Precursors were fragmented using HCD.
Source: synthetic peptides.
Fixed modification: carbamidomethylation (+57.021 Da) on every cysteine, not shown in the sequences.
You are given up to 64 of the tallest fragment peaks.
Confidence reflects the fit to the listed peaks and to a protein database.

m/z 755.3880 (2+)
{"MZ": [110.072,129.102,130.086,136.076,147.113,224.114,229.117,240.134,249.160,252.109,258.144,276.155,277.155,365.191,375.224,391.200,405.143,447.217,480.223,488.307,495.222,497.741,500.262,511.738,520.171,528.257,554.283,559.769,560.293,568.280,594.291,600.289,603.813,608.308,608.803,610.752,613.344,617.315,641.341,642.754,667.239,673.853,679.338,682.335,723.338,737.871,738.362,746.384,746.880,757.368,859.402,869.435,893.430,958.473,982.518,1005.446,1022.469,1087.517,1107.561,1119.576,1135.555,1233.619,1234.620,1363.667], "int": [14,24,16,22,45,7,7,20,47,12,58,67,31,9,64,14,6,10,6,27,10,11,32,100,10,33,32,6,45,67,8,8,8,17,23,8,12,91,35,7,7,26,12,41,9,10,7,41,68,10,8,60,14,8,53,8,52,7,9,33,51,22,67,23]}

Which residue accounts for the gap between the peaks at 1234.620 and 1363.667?
Subtraction gives 129.047, which matches the residue mass of glutamate (E) (129.043).

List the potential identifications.
YLNHIDHEIVEK - 99%

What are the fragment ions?
110.072 H immonium | 129.102 y_1-H2O | 130.086 y_1-NH3 | 136.076 Y immonium | 147.113 y_1 | 224.114 internal-NH-CO | 229.117 internal-ID | 249.160 a_2 | 252.109 internal-NH | 258.144 y_2-H2O | 276.155 y_2 | 277.155 b_2 | 365.191 internal-LNH | 375.224 y_3 | 391.200 b_3 | 447.217 b_7(2+) | 480.223 internal-NHID | 488.307 y_4 | 495.222 internal-IDHE | 500.262 a_4 | 511.738 b_8(2+) | 528.257 b_4 | 559.769 b_9-NH3(2+) | 560.293 y_9(2+) | 568.280 b_9(2+) | 608.308 y_10-H2O(2+) | 608.803 b_10-H2O(2+) | 613.344 a_5 | 617.315 y_10(2+) | 641.341 b_5 | 673.853 y_11(2+) | 682.335 b_11(2+) | 738.362 b_6-H2O | 746.384 precursor-H2O(2+) | 746.880 precursor-NH3(2+) | 869.435 y_7 | 893.430 b_7 | 982.518 y_8 | 1005.446 b_8-NH3 | 1022.469 b_8 | 1107.561 a_9 | 1119.576 y_9 | 1135.555 b_9 | 1233.619 y_10 | 1234.620 b_10 | 1363.667 b_11

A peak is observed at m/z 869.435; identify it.
The signal at m/z 869.435 is annotated y_7: the last 7 residues (DHEIVEK), charge 1+.

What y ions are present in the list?
y1, y2, y3, y4, y7, y8, y9, y10 and y11.

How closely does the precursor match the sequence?
Theoretical m/z = 755.3884, thus error = -0.6 ppm.

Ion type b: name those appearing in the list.
b2, b3, b4, b5, b7, b8, b9, b10 and b11.